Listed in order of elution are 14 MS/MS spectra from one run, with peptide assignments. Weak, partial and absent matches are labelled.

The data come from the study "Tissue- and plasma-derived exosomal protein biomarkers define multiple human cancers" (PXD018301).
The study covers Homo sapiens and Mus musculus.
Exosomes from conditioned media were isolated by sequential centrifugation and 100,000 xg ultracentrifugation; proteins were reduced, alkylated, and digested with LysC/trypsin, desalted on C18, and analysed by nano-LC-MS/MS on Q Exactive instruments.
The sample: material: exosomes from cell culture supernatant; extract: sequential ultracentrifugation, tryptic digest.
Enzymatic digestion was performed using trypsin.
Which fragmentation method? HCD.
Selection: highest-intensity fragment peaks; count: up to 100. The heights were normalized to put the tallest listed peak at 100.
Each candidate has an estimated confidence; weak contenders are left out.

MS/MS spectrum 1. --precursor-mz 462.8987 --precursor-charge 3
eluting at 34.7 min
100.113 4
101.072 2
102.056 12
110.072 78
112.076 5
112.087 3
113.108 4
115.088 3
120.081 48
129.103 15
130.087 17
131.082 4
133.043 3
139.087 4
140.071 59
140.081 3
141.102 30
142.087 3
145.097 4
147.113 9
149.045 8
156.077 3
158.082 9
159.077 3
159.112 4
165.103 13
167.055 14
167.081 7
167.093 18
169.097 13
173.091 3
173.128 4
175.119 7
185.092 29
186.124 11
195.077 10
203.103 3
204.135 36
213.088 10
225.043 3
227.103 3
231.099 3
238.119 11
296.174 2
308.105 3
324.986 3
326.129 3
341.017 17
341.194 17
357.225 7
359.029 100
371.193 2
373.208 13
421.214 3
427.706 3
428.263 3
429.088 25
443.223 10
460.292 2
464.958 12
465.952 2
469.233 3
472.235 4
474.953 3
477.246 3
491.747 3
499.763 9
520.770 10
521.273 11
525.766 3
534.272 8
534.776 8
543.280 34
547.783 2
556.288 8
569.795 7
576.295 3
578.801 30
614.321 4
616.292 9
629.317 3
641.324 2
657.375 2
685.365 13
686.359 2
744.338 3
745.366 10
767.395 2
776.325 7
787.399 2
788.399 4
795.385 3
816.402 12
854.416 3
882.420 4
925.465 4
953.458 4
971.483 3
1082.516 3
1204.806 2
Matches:
#1 ETASLRQEMH(+57.02)K, 0.75
Assignments: 101.07 (Q immonium), 102.06 (a1), 110.07 (H immonium), 112.09 (R-NH3 immonium), 129.10 (y1-H2O), 130.09 (y1-NH3), 147.11 (y1), 203.10 (a2), 213.09 (b2-H2O), 231.10 (b2), 341.19 (y2), 357.23 (int SLR), 373.21 (int TASL), 428.26 (int ASLR), 443.22 (y6++), 472.24 (y3), 499.76 (y7++), 534.27 (y8-H2O++), 534.78 (y8-H2O++ isotope), 543.28 (y8++), 569.80 (y9-H2O++), 578.80 (y9++), 629.32 (y10++), 641.32 (b6-NH3)

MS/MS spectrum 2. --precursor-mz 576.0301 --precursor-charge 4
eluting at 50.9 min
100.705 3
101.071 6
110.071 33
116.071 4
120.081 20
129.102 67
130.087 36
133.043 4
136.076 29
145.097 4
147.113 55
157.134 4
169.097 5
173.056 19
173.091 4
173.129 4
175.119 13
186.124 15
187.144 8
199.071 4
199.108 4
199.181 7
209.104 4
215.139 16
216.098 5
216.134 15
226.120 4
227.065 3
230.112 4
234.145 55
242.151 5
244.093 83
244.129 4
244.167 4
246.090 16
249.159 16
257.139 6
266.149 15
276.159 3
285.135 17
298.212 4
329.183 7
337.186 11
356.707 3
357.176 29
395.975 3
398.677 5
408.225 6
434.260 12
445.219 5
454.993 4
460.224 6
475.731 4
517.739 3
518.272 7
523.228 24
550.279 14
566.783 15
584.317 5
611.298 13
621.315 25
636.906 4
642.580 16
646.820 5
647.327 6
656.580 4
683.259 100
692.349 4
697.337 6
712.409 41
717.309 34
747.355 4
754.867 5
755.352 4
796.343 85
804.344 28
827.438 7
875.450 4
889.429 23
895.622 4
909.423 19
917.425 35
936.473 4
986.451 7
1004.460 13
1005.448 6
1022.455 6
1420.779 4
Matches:
#1 HFPPAAATDTAADAHDPARP(+15.99)GAK, 0.70
Assignments: 110.07 (H immonium), 120.08 (F immonium), 129.10 (y1-H2O), 130.09 (y1-NH3), 147.11 (y1), 226.12 (int AAT-H2O), 244.13 (int AAT), 257.14 (a2), 266.15 (int PPA), 285.14 (b2), 337.19 (int PPAA), 356.71 (y7++), 408.23 (int PPAAA), 518.27 (y10++), 550.28 (b5), 566.78 (y11-H2O++), 611.30 (y12++), 621.32 (b6), 646.82 (y13++), 647.33 (y13++ isotope), 692.35 (b7), 697.34 (y14++), 712.41 (y7), 754.87 (y15++), 827.44 (y8), 1005.45 (b20-NH3++)

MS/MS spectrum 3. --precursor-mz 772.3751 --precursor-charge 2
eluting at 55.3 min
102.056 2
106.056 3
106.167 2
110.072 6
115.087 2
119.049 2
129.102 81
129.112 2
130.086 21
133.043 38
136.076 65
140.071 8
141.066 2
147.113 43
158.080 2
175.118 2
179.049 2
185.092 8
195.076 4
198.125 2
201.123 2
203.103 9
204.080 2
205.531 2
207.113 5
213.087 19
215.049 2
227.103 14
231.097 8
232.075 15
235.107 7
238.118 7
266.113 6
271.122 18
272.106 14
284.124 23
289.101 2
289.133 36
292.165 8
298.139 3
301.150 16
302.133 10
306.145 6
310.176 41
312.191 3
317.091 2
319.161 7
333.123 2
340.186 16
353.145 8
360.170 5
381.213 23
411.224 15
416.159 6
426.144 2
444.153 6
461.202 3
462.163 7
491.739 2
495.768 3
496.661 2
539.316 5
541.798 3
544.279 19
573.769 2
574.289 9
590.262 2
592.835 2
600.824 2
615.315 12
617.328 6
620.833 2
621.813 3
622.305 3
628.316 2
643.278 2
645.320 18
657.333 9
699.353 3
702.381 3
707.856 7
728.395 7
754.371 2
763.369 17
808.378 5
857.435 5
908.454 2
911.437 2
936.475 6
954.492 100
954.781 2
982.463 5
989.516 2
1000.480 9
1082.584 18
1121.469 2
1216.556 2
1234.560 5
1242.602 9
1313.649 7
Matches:
#1 Q(+0.98)TAC(+57.02)KPEIAYAYK, 0.99
Stretches of unproven order: none
Assignments: 102.06 (a1), 129.10 (y1-H2O), 130.09 (y1-NH3), 133.04 (C(cam) immonium), 136.08 (Y immonium), 147.11 (y1), 203.10 (a2), 204.08 (int AC(+57.02)-CO), 207.11 (int AY-CO), 213.09 (b2-H2O), 227.10 (int PE), 231.10 (b2), 232.08 (int AC(+57.02)), 235.11 (int AY), 284.12 (b3-H2O), 289.13 (int C(+57.02)K), 292.17 (y2-H2O), 302.13 (b3), 306.15 (int AYA), 310.18 (y2), 333.12 (int TAC(+57.02)), 340.19 (int PEI), 360.17 (int AC(+57.02)K), 381.21 (y3), 411.22 (int PEIA), 444.15 (b4-H2O), 462.16 (b4), 491.74 (b9-H2O++), 541.80 (y9++), 544.28 (y4), 573.77 (b10-NH3++), 574.29 (int PEIAY), 590.26 (b5), 615.32 (y5), 621.81 (y10++), 645.32 (int PEIAYA), 657.33 (y11++), 699.35 (y12-NH3++), 707.86 (y12++), 728.40 (y6), 763.37 (p-H2O++), 857.44 (y7), 911.44 (b8-H2O), 936.48 (y8-H2O), 954.49 (y8), 982.46 (b9-H2O), 1000.48 (b9), 1082.58 (y9), 1216.56 (b11-H2O), 1234.56 (b11), 1242.60 (y10), 1313.65 (y11)

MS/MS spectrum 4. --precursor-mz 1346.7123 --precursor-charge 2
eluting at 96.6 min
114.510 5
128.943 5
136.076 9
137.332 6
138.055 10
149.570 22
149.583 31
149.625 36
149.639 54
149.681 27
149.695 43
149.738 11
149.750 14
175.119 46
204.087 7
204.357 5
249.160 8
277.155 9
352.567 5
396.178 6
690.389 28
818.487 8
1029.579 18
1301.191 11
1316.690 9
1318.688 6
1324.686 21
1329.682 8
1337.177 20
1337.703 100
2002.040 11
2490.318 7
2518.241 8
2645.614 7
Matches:
#1 YILQGVTSWGLGC(+57.02)ARPNKPGVYVR selected as M+1, 0.60
Assignments: 136.08 (Y immonium), 175.12 (y1), 249.16 (a2), 277.16 (b2), 690.39 (y6), 818.49 (y7), 1029.58 (y9), 1337.70 (p-NH3++), 2002.04 (b18)

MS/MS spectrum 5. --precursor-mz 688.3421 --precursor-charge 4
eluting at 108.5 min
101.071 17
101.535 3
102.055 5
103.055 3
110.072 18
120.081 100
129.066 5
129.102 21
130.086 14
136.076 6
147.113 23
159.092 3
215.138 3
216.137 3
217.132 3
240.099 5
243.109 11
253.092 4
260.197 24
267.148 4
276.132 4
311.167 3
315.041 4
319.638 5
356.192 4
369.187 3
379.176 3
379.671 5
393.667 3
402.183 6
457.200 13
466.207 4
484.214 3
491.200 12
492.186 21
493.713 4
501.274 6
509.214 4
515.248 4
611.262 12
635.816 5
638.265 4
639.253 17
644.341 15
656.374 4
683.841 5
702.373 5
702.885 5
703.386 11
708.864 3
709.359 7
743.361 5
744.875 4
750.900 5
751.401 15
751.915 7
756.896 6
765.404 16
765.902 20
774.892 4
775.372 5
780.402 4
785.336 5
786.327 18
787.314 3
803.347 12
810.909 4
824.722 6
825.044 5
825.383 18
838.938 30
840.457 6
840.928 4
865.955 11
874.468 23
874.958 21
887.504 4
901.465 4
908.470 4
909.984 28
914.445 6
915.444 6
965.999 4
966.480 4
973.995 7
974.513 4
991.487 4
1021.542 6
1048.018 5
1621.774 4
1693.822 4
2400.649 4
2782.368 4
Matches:
#1 QQDHFFQAAFLEERDAWVRDIK selected as M+1, 0.98
Stretches of unproven order: Q1-H4, E13-D15, A16-D20
Assignments: 101.07 (a1), 102.06 (E immonium), 110.07 (H immonium), 120.08 (F immonium), 129.10 (y1-H2O), 130.09 (y1-NH3), 147.11 (y1), 159.09 (W immonium), 240.10 (b2-NH3), 253.09 (int DH), 260.20 (y2), 276.13 (int FQ), 319.64 (b5-H2O++), 393.67 (b6-NH3++), 402.18 (b6++), 457.20 (b7-H2O++), 466.21 (b7++), 491.20 (b4-H2O), 492.19 (b4-NH3), 509.21 (b4), 638.27 (b5-H2O), 639.25 (b5-NH3), 644.34 (y10++), 683.84 (p-NH3++++), 708.86 (y11++), 709.36 (y11++ isotope), 756.90 (y12-NH3++), 765.40 (y12++), 765.90 (y12++ isotope), 785.34 (b6-H2O), 786.33 (b6-NH3), 803.35 (b6), 838.94 (y13++), 865.96 (y14-NH3++), 874.47 (y14++), 887.50 (y7), 901.47 (y15-NH3++), 909.98 (y15++), 974.00 (y16++)

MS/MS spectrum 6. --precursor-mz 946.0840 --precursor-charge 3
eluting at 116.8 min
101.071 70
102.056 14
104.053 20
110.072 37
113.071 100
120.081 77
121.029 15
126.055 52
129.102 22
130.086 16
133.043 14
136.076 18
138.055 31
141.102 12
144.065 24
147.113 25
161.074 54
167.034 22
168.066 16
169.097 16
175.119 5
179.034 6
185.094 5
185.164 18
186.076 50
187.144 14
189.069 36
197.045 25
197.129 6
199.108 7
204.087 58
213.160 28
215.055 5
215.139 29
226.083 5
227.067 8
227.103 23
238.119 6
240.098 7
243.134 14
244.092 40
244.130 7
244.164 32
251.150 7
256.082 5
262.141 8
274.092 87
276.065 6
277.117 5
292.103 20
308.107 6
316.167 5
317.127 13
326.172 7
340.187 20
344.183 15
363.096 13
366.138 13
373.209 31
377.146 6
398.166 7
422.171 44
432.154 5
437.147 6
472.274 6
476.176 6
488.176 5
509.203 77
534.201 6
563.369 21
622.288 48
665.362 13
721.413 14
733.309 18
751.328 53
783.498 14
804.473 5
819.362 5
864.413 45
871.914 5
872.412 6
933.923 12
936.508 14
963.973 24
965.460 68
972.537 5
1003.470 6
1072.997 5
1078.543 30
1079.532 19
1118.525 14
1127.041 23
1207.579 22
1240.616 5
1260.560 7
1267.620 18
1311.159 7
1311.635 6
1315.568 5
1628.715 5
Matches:
#1 GMQDFNYLHTNC(+57.02)FEITLELSC(+57.02)DK selected as M+1, 0.60
#2 GMQDFN(+0.98)YLHTNC(+57.02)FEITLELSC(+57.02)DK, 0.35
The 1 Da shift has two readings: isotope or deamidation.
Assignments under the best match: 101.07 (Q immonium), 102.06 (E immonium), 104.05 (M immonium), 110.07 (H immonium), 120.08 (F immonium), 129.10 (y1-H2O), 130.09 (y1-NH3), 133.04 (C(cam) immonium), 136.08 (Y immonium), 147.11 (y1), 161.07 (a2), 189.07 (b2), 244.13 (y2-H2O), 262.14 (y2), 317.13 (b3), 326.17 (int EIT-H2O), 344.18 (int EIT), 363.10 (int SC(+57.02)D), 377.15 (int DFN), 422.17 (y3), 432.15 (b4), 437.15 (int C(+57.02)FE), 509.20 (y4), 622.29 (y5), 751.33 (y6), 864.41 (y7), 933.92 (y15++), 965.46 (y8), 1078.54 (y9), 1207.58 (y10), 1315.57 (y21-NH3++), 1628.72 (y13)

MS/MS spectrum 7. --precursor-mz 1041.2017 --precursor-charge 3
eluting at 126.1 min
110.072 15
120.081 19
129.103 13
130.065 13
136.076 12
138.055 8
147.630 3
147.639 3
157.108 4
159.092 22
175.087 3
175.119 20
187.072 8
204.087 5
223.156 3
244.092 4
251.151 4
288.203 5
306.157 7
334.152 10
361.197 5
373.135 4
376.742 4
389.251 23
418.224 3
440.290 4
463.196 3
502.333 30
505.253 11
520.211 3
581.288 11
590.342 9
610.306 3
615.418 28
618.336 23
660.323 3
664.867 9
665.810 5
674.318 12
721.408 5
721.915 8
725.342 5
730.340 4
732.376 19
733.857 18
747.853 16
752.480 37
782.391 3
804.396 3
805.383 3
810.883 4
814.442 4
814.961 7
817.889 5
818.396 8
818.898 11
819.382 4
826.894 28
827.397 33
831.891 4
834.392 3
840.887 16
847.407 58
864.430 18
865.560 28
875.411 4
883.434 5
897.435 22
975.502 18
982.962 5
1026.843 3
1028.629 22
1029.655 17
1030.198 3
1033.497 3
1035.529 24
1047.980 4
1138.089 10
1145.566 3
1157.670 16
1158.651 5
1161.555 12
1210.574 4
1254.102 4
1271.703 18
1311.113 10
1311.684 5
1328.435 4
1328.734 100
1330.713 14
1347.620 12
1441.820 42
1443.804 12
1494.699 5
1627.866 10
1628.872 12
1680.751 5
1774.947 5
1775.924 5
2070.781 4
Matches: unidentified

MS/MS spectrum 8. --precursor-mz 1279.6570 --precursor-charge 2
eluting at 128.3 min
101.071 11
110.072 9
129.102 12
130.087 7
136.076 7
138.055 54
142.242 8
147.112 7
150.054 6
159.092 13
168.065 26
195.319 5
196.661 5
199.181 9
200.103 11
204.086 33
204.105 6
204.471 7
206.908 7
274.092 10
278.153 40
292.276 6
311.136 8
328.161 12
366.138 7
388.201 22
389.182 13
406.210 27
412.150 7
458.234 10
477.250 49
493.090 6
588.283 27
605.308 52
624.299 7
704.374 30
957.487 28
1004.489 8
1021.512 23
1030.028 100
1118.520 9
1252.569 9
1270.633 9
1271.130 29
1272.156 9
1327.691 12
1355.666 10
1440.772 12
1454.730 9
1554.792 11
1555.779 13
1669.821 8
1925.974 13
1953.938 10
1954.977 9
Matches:
#1 ILTGN(+0.98)SRVDLQEINNWVQAQMK, 0.95
Stretches of unproven order: I1-N5, S6-D9, L10-E12, N15-W16
Assignments: 101.07 (Q immonium), 129.10 (y1-H2O), 130.09 (y1-NH3), 147.11 (y1), 159.09 (W immonium), 199.18 (a2), 200.10 (int QA), 278.15 (y2), 328.16 (int QAQ), 388.20 (y3-H2O), 389.18 (y3-NH3), 406.21 (y3), 458.23 (int N(+0.98)SRV), 477.25 (y4), 588.28 (y5-NH3), 605.31 (y5), 704.37 (y6), 957.49 (b9), 1004.49 (y8), 1021.51 (y17-NH3++), 1030.03 (y17++), 1118.52 (y9), 1270.63 (p-H2O++), 1271.13 (p-NH3++), 1327.69 (b12), 1440.77 (b13), 1554.79 (b14), 1954.98 (y16-NH3)

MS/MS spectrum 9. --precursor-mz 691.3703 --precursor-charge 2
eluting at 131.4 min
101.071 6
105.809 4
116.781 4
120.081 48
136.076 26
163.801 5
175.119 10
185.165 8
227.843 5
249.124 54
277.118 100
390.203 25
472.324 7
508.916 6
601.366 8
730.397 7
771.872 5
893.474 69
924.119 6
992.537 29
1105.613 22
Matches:
#1 FELVYEELLAR, 0.99
Termini: one end was not made by the enzyme
Stretches of unproven order: F1-E2, Y5-E6, L8-A10
Assignments: 120.08 (F immonium), 136.08 (Y immonium), 175.12 (y1), 249.12 (a2), 277.12 (b2), 390.20 (b3), 472.32 (y4), 601.37 (y5), 893.47 (y7), 992.54 (y8), 1105.61 (y9)

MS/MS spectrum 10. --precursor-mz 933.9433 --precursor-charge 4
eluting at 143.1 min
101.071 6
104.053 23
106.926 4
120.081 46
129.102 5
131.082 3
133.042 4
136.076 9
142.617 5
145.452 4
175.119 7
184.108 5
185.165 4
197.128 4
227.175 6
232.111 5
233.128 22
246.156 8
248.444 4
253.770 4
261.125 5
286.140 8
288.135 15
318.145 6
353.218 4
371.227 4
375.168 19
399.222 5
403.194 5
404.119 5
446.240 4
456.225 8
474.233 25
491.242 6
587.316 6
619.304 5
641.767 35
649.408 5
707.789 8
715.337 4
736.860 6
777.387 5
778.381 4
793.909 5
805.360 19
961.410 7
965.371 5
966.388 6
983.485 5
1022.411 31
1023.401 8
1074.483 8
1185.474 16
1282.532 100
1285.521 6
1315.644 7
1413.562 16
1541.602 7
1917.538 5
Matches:
#1 ASFSVLGDILGSAMRNTQN(+0.98)LLQMPYGC(+57.02)GEQNMAR selected as M+2, 0.35
#2 ASFSVLGDILGSAMRN(+0.98)TQNLLQMPYGC(+57.02)GEQNMAR selected as M+2, 0.30
#3 ASFSVLGDILGSAMRNTQ(+0.98)NLLQMPYGC(+57.02)GEQNMAR selected as M+2, 0.10
#4 ASFSVLGDILGSAMRNTQNLLQMPYGC(+57.02)GEQNMAR selected as M+3, 0.10
The 1 Da shift has two readings: isotope or deamidation.
Assignments under the best match: 101.07 (Q immonium), 104.05 (M immonium), 120.08 (F immonium), 131.08 (a2), 133.04 (C(cam) immonium), 136.08 (Y immonium), 175.12 (y1), 227.18 (int IL), 233.13 (int PY-CO), 246.16 (y2), 261.13 (int PY), 286.14 (int LGD), 288.14 (b3-H2O), 318.15 (int PYG), 371.23 (int ILGS), 375.17 (b4-H2O), 399.22 (int LGDI), 474.23 (b5-H2O), 491.24 (y4), 587.32 (b6-H2O), 619.30 (y5), 641.77 (y11++), 777.39 (b8), 805.36 (y7), 1022.41 (y9), 1185.47 (y10), 1282.53 (y11), 1413.56 (y12)

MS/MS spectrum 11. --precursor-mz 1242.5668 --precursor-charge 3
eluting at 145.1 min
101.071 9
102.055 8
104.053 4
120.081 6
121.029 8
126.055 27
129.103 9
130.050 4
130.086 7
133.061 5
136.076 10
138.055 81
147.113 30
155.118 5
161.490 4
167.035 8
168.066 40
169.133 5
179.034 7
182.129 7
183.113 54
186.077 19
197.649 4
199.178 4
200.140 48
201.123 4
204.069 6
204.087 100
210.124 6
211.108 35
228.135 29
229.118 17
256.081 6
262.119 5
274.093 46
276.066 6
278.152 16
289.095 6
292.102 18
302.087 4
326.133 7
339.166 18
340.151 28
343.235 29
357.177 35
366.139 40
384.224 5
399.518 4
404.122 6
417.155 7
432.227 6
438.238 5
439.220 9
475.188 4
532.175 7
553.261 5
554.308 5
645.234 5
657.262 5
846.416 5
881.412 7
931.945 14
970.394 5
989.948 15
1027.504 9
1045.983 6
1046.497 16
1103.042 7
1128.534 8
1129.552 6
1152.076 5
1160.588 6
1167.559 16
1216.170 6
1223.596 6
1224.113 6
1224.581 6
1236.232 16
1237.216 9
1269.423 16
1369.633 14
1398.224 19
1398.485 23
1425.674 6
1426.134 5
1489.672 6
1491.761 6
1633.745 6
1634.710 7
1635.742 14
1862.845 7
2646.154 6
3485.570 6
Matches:
#1 QVEVDC(+57.02)QQC(+57.02)MLEILDTAGTEQFTAMRDLYMK selected as M+2, 0.90
Stretches of unproven order: Q1-V2, D5-M10, L11-I13, L14-D15, A17-G18, T19-F22, A24-D27, L28-Y29
Assignments: 101.07 (a1), 102.06 (E immonium), 104.05 (M immonium), 120.08 (F immonium), 129.10 (y1-H2O), 130.09 (y1-NH3), 136.08 (Y immonium), 147.11 (y1), 200.14 (a2), 210.12 (b2-H2O), 211.11 (b2-NH3), 228.14 (b2), 278.15 (y2), 339.17 (b3-H2O), 340.15 (b3-NH3), 357.18 (b3), 404.12 (int DC(+57.02)Q), 417.16 (int C(+57.02)QQ), 438.24 (b4-H2O), 439.22 (b4-NH3), 553.26 (b5-H2O), 554.31 (y4), 881.41 (y15++), 931.95 (y16++), 970.39 (b8-NH3), 1027.50 (y8), 1045.98 (y18++), 1128.53 (y9), 1223.60 (y21++), 1236.23 (p-NH3+++), 1633.75 (y13), 1634.71 (y27++), 1862.85 (y16)

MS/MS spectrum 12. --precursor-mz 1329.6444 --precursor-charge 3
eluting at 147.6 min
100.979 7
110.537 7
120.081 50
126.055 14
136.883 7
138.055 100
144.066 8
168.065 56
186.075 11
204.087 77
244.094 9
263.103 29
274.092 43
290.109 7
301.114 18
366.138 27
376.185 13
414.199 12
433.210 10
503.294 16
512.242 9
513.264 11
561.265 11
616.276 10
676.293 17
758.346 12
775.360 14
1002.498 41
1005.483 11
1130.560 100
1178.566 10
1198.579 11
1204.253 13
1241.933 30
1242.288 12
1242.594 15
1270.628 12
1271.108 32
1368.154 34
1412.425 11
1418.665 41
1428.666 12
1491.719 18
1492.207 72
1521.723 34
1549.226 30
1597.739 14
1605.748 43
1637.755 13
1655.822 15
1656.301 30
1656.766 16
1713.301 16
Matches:
#1 FDLGQDVIDFTGHALALYRTDDYLDQPC(+57.02)LETINR selected as M+2, 0.90
Stretches of unproven order: F1-D2, F10-H13, A14-L15, A16-D22, Y23-D25, P27-E30, T31-R34
Assignments: 120.08 (F immonium), 244.09 (int QD), 263.10 (b2), 301.11 (int GQD), 376.19 (b3), 414.20 (int DLGQ), 433.21 (b4), 503.29 (y4), 561.27 (b5), 676.29 (b6), 758.35 (b7-NH3), 775.36 (b7), 1002.50 (y8), 1130.56 (y9), 1178.57 (y19++), 1270.63 (y21++), 1491.72 (y25++), 1492.21 (b26++), 1521.72 (y12), 1549.23 (y26++), 1605.75 (y27++)

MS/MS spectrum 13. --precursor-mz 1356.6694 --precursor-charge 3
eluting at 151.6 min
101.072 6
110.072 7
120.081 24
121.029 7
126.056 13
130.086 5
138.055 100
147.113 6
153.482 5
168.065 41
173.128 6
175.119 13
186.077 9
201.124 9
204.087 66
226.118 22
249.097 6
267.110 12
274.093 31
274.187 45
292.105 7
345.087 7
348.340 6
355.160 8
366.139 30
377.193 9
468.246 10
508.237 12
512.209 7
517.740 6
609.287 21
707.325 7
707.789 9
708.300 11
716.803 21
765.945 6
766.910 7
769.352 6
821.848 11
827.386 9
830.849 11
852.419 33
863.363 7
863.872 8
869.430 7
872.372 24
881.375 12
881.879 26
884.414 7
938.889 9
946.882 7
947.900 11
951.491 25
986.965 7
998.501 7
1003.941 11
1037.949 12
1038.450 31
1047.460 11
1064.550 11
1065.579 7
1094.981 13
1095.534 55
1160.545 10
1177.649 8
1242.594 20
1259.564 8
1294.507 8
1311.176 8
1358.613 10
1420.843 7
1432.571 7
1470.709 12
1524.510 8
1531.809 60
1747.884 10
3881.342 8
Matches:
#1 EHSGRYEC(+57.02)QGLDLDTMISLLSEPQELLVNYVSDVR selected as M+2, 0.90
Stretches of unproven order: E1-H2, S3-D12, L13-D14, I17-L20, S21-E22, P23-E25, N29-D33
Assignments: 101.07 (Q immonium), 110.07 (H immonium), 175.12 (y1), 249.10 (b2-H2O), 267.11 (b2), 274.19 (y2), 355.16 (int EPQ), 377.19 (int GRY), 468.25 (int PQEL), 707.79 (b12-H2O++), 708.30 (b12-NH3++), 716.80 (b12++), 821.85 (b14-H2O++), 830.85 (b14++), 852.42 (y7), 872.37 (b15-H2O++), 881.38 (b15++), 881.88 (b15++ isotope), 946.88 (b16++), 951.49 (y8), 1037.95 (b18-H2O++), 1038.45 (b18-NH3++), 1094.98 (b19-NH3++), 1177.65 (y10), 1259.56 (b22-NH3++), 1432.57 (b12), 1531.81 (y13), 1747.88 (y15)

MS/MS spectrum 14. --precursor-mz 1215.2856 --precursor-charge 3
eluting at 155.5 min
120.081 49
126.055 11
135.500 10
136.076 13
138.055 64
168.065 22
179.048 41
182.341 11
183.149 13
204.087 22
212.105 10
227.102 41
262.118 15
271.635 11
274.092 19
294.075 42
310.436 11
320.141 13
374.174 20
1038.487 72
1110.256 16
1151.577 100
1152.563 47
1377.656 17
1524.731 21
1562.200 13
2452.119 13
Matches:
#1 VRYTNSSTEIPEFPIAPEIALELLM(+15.99)AANFLDC(+57.02) selected as M+3, 0.50
#2 VRYTNSSTEIPEFPIAPEIALELLM(+15.99)AAN(+0.98)FLDC(+57.02) selected as M+2, 0.05
The 1 Da shift has two readings: isotope or deamidation.
Assignments under the best match: 120.08 (b2-NH3++), 136.08 (Y immonium), 179.05 (y1), 227.10 (int PE), 262.12 (int NF), 294.08 (y2), 374.17 (int PEF), 1038.49 (b9), 1151.58 (b10), 1377.66 (b12), 1524.73 (b13)